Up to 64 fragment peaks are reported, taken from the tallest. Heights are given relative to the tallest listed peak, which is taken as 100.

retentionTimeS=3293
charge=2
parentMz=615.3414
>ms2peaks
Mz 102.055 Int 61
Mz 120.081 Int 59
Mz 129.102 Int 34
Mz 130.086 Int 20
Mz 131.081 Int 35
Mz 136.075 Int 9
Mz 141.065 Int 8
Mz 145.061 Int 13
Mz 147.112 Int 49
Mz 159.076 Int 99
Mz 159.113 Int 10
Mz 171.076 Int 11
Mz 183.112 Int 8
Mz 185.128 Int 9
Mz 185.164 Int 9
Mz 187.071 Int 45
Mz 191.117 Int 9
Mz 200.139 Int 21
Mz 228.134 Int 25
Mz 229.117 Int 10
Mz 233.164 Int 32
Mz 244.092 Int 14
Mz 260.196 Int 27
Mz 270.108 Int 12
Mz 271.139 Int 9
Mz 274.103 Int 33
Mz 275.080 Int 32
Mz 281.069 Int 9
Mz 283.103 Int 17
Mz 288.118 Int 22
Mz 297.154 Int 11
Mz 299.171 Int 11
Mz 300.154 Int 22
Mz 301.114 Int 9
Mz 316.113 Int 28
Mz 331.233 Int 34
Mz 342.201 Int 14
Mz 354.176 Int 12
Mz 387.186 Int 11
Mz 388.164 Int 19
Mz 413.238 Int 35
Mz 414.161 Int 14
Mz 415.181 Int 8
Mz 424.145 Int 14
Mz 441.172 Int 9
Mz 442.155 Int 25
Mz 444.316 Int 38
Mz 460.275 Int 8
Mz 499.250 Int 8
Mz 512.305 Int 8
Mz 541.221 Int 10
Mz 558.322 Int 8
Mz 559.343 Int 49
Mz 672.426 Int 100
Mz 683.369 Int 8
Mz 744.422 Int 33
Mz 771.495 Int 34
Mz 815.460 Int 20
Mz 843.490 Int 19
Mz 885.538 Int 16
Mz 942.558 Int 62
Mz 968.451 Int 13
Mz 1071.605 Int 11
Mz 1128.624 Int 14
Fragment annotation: 102.06 E immonium, 129.10 y1-H2O, 130.09 y1-NH3, 145.06 b2, 147.11 y1, 260.20 y2, 274.10 b3, 300.15 internal GEL, 331.23 y3, 342.20 internal ELV, 387.19 b4, 413.24 internal VEAL, 460.28 y4, 559.34 y5, 744.42 y7, 843.49 y8
Match: SGELVNAVEALK
Chance of being right: 99%
Also possible: nothing close
Error: +1.6 ppm
Observed mass: 1228.668 Da

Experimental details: Sample organism: Actinia fragacea. Recorded for this sample: material: nematocysts; extract: SDT buffer protein extract, trypsin digest. Peptides were produced with trypsin as the protease. Data acquired on Q Exactive HF.